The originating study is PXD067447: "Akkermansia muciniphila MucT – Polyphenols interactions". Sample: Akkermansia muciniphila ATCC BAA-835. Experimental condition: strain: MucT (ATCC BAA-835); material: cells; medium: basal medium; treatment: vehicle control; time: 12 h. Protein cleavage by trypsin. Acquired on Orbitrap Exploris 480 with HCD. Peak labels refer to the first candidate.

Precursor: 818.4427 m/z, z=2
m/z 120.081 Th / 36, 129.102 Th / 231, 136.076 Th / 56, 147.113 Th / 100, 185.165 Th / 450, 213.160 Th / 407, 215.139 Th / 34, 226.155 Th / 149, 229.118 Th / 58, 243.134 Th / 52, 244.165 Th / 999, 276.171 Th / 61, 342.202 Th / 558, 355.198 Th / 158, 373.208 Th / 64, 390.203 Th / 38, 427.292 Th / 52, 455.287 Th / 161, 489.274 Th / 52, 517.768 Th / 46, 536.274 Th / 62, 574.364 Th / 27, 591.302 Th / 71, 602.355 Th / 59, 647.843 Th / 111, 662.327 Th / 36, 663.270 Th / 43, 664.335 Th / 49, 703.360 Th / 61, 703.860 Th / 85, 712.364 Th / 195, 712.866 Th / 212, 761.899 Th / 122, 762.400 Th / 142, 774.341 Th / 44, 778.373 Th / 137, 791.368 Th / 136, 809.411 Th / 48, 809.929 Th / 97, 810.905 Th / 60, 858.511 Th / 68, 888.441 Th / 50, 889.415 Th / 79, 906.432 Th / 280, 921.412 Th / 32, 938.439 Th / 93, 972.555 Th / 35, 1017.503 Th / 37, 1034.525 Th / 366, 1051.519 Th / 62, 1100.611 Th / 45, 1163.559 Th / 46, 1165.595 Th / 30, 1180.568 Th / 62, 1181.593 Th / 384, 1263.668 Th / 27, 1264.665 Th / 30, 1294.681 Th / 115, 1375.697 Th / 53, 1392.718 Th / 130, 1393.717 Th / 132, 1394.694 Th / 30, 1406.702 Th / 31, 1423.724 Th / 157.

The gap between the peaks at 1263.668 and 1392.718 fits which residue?
Spacing 129.050 -> glutamate (E), residue mass 129.043.

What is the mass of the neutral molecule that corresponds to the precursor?
From (m/z − 1.00728) × 2 we get 1634.871 Da.

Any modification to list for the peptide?
No, there is none to report.

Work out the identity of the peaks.
147.113 (y1 +K); 244.165 (y2 +P); 373.208 (y3 +E); 536.274 (y4 +Y); 664.335 (y5 +Q); 778.373 (y6 +N); 906.432 (y7 +Q); 1034.525 (y8 +K); 517.768 (y8++); 1181.593 (y9 +F); 591.302 (y9++); 1294.681 (y10 +L); 647.843 (y10++); 1423.724 (y11 +E); 712.364 (y11++); 761.899 (y12++ +V); 213.160 (b2 +IV); 342.202 (b3 +E); 455.287 (b4 +L); 602.355 (b5 +F); 858.511 (b7 +KQ); 972.555 (b8 +N); 1100.611 (b9 +Q); 1263.668 (b10 +Y); 1392.718 (b11 +E); 129.102 (y1-H2O); 226.155 (y2-H2O); 355.198 (y3-H2O); 1017.503 (y8-NH3); 1406.702 (y11-NH3); 703.360 (y11-H2O++); 1375.697 (b11-NH3); 185.165 (a2); 427.292 (a4); 574.364 (a5); 809.929 (prec-NH3++); 215.139 (int(EL-CO)); 229.118 (int(VE)); 243.134 (int(EL)); 276.171 (int(FK)); 390.203 (int(ELF)); 489.274 (int(VELF)); 120.081 (immonium F); 136.076 (immonium Y); 703.860 (y11-H2O++ isotope); 712.866 (y11++ isotope); 762.400 (y12++ isotope); 1264.665 (b10 isotope); 1393.717 (b11 isotope)

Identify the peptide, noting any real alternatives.
IVELFKQNQYEPK
Certainty: very high
Runners-up: none close

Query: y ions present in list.
y1, y2, y3, y4, y5, y6, y7, y8, y9, y10, y11 and y12.

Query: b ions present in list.
b2, b3, b4, b5, b7, b8, b9, b10 and b11.

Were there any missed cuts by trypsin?
The enzyme failed to cut after K6, giving a count of 1.